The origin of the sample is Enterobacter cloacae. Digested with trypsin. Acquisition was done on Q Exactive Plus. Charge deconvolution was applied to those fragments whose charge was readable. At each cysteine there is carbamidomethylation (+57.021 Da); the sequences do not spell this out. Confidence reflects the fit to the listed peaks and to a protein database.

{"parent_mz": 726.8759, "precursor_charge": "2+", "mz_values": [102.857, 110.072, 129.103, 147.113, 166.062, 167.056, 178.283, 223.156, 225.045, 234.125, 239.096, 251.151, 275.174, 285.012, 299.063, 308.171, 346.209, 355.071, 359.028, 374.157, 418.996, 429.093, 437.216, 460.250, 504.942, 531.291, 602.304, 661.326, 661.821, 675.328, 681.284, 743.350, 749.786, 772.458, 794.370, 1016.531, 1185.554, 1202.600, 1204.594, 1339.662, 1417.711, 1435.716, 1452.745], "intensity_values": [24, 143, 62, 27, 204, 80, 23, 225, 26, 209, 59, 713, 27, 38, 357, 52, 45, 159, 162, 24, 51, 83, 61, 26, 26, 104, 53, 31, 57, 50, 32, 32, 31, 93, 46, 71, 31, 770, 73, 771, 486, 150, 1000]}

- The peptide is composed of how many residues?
  Residues: 13.

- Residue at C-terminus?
  Lysine, i.e. K.

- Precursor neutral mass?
  1451.737 Da, i.e. (m/z − 1.00728) × 2.

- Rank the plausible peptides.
  LHGEEDLKANAQK
Match confidence: very high
Runners-up: n/a

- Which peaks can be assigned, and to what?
  m/z 110.072: H immonium
m/z 129.103: y1-H2O
m/z 147.113: y1
m/z 223.156: a2
m/z 251.151: b2
m/z 275.174: y2
m/z 308.171: b3
m/z 346.209: y3
m/z 437.216: b4
m/z 460.250: y4
m/z 531.291: y5
m/z 661.326: y12-H2O++
m/z 661.821: y12-NH3++
m/z 681.284: b6
m/z 772.458: y7
m/z 794.370: b7
m/z 1016.531: y9
m/z 1202.600: y11
m/z 1339.662: y12
m/z 1452.745: precursor

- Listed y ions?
  y1, y2, y3, y4, y5, y7, y9, y11 and y12.